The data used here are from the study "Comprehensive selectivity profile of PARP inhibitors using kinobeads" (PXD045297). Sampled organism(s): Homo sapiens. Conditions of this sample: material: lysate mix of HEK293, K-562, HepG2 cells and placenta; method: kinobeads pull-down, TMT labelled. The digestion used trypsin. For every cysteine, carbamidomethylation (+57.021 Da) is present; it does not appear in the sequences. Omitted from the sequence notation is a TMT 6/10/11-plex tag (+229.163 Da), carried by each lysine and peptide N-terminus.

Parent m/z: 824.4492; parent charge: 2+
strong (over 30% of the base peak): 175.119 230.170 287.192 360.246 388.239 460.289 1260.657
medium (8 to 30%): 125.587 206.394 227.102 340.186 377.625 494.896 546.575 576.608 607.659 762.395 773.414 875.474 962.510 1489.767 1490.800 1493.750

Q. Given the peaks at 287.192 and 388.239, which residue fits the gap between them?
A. Gap 101.047: threonine (T), residue mass 101.048.

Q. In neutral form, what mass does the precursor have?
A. Evaluating 2 × (m/z − 1.00728) gives 1646.884 Da.

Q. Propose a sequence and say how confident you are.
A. GTPNYISPEIATR (confidence 99%)

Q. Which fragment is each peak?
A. y1 at 175.119, y4 at 460.289, y7 at 773.414, y11 at 1260.657, b1 at 287.192, b2 at 388.239, b5 at 762.395, b6 at 875.474, b7 at 962.510, a2 at 360.246, int(PE) at 227.102, int(PEI) at 340.186, intact tag at 230.170

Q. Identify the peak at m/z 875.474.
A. That's b6 at m/z 875.474, in other words the first 6 residues (GTPNYI), charge 1+.